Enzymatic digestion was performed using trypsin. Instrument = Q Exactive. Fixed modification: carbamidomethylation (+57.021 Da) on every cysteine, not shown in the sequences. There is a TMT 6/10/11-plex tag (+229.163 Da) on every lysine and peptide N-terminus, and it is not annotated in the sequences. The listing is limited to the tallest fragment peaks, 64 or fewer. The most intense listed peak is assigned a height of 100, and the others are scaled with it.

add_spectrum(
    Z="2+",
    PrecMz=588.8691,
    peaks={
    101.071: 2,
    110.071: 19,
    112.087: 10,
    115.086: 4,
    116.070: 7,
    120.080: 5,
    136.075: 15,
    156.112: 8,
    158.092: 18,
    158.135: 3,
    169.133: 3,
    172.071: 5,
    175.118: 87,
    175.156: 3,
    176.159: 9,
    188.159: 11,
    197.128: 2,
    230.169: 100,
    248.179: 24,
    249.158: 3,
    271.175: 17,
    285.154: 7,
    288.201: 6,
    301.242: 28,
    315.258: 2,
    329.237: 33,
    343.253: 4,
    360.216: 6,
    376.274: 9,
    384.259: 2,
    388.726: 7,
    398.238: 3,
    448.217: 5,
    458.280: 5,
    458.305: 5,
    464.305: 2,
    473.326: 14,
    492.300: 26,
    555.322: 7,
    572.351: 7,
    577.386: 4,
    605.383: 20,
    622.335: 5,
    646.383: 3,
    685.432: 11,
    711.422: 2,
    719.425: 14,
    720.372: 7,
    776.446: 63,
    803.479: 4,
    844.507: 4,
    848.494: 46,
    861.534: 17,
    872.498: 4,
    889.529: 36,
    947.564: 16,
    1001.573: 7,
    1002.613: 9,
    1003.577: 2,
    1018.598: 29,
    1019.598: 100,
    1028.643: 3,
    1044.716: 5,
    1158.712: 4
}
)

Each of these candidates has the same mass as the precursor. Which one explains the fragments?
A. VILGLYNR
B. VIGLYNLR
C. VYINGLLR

(C)

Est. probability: 99%
Identified fragments: imm R-NH3 112.087 | imm Y 136.075 | y1-NH3 158.092 | NG internal 172.071 | y1 175.118 | tag ion 230.169 | y2-NH3 271.175 | ING internal 285.154 | y2 288.201 | a1 301.242 | b1 329.237 | y3-NH3 384.259 | INGL internal 398.238 | YING internal 448.217 | y4 458.305 | a2 464.305 | b2 492.300 | y5-NH3 555.322 | y5 572.351 | a3 577.386 | b3 605.383 | y6 685.432 | b4 719.425 | b5 776.446 | y7 848.494 | a6 861.534 | b6-NH3 872.498 | b6 889.529 | b7 1002.613